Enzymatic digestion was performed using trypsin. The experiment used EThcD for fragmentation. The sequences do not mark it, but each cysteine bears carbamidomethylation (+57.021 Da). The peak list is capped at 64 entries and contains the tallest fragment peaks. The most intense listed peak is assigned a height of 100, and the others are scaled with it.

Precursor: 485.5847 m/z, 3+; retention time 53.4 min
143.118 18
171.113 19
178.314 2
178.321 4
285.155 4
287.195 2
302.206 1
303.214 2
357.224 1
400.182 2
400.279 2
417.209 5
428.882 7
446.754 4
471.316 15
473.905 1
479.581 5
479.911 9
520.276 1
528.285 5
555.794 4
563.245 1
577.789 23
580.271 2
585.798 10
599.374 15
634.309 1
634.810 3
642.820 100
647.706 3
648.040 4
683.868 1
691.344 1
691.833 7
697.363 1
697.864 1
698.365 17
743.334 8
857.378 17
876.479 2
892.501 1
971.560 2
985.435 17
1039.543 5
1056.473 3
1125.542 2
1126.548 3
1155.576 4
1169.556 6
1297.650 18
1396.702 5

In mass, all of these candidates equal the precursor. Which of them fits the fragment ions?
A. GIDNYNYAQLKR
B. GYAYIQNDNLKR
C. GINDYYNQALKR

C.

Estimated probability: 99%
Peak assignments:
303.214,y2 +KR
892.501,y7
446.754,y7 2+
528.285,y8 2+ +Y
585.798,y9 2+ +D
642.820,y10 2+ +N
428.882,y10 3+
287.195,z2 +KR
400.279,z3 +L
471.316,z4 +A
599.374,z5 +Q
876.479,z7 +YN
1039.543,z8 +Y
520.276,z8 2+
577.789,z9 2+ +D
634.810,z10 2+ +N
171.113,b2 +GI
285.155,b3 +N
400.182,b4 +D
563.245,b5 +Y
417.209,c4
580.271,c5 +Y
743.334,c6 +Y
857.378,c7 +N
985.435,c8 +Q
1056.473,c9 +A
1169.556,c10 +L
1297.650,c11 +K
634.309,y10-NH3 2+
1155.576,z9+H
143.118,a2
479.581,prec-H2O 3+
479.911,prec-NH3 3+